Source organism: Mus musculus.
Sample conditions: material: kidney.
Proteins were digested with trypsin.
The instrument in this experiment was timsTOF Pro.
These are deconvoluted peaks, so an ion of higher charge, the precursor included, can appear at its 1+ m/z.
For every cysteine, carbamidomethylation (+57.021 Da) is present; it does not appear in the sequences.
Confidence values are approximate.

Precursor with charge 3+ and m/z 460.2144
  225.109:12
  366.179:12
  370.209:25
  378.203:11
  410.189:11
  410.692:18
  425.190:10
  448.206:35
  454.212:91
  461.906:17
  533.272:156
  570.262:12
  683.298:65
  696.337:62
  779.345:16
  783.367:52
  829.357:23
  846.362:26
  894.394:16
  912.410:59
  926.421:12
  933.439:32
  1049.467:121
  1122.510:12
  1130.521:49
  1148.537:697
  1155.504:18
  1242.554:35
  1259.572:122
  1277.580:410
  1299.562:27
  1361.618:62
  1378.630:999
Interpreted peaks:
y2	370.209
y3	533.272
y4	696.337
y5	783.367
y6	912.410
y7	1049.467
y8	1148.537
y9	1277.580
b6	683.298
b7	846.362
y6-H2O	894.394
y8-H2O	1130.521
y9-H2O	1259.572
b4-H2O++	225.109
prec-H2O+++	454.212
prec	1378.630
internal-EVH	366.179
internal-YK(+86.04)	378.203
Best candidate: TEVHESYYK(+86.04)H (confidence 0.90)
Error: +0.9 ppm; Matched intensity: 90%; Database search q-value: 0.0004; Neutral mass: 1377.621 Da; Termini: one end was not made by the enzyme; Stretches of unproven order: K9-H10